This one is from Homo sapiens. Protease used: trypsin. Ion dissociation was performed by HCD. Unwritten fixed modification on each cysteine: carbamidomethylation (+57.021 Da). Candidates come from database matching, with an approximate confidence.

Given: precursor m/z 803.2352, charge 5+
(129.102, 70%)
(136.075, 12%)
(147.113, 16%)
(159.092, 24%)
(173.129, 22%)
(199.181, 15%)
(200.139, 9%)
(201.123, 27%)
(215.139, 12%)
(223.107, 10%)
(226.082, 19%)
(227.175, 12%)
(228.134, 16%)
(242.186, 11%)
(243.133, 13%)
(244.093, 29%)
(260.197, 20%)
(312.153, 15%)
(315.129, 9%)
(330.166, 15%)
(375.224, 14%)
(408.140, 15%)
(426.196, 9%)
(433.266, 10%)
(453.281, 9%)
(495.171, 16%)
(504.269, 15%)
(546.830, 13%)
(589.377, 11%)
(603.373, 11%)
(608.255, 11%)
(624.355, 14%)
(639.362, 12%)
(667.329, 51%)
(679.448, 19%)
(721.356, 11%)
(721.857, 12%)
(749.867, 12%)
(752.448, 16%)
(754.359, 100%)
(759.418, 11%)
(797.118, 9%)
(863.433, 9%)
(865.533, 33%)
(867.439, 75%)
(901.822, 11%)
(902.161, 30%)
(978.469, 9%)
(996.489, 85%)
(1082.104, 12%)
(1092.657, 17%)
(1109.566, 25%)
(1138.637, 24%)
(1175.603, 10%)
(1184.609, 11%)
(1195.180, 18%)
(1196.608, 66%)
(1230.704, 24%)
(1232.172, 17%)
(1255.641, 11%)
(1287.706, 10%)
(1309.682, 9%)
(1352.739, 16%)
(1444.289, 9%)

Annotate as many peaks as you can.
129.102 y1-H2O; 136.075 Imm-Y; 147.113 y1; 159.092 Imm-W; 173.129 internal LS-CO; 199.181 a2; 200.139 internal IN-CO; 201.123 internal LS; 215.139 internal EL-CO; 226.082 internal EN-H2O; 227.175 b2; 228.134 internal IN; 242.186 y2-H2O; 243.133 internal EL; 244.093 internal EN; 260.197 y2; 312.153 internal ELS-H2O; 315.129 internal ANE; 330.166 internal ELS; 375.224 y3; 408.140 internal YED; 433.266 b8^2; 495.171 internal SYED; 504.269 y4; 546.830 b10^2; 603.373 b11^2; 667.329 y5; 679.448 b7; 754.359 y6; 759.418 b20^3; 797.118 b21^3; 865.533 b8; 867.439 y7; 901.822 b24^3; 902.161 b24^3+i; 978.469 y8-H2O; 996.489 y8; 1092.657 b10; 1109.566 y9; 1138.637 b20^2; 1195.180 b21^2; 1196.608 y10; 1230.704 b22^2; 1287.706 b23^2; 1309.682 y11

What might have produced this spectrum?
ILKPGGIWINLGPLLYHFENLANELSIELSYEDIK (high)